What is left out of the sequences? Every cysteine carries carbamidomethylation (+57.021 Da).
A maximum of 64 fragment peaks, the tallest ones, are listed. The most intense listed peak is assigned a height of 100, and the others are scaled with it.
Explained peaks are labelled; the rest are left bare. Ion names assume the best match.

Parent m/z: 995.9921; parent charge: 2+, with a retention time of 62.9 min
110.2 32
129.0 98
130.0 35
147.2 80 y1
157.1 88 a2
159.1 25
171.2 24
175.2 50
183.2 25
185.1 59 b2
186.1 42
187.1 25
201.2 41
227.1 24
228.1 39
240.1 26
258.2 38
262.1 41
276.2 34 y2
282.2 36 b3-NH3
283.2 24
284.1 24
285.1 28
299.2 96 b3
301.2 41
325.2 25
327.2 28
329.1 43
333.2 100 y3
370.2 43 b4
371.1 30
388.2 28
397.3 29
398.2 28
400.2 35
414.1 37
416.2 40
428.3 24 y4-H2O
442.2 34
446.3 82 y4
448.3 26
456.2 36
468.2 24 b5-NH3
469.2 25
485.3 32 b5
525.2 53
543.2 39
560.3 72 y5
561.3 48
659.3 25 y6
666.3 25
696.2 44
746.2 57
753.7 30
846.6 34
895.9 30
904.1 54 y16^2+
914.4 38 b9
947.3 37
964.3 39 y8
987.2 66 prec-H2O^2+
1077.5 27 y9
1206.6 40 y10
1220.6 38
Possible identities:
- ALNADDGKEIW[+31.9898]SVNLGEK | probable, 90%
Modifications: dioxidation on W11 | Molecular formula: C85H135N23O32 | Precursor error: +2.7 ppm | Matched intensity: 40% | Neutral mass: 1989.970 Da | Residues whose order the peaks leave open: A1-L2, D6-K8, W11-S12

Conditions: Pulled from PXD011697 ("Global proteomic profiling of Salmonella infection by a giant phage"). This sample is of Salmonella phage SPN3US origin. The protein sample was treated with trypsin for digestion. Instrument | Orbitrap Fusion Lumos. The fragment scans are low resolution (about ±0.5 m/z).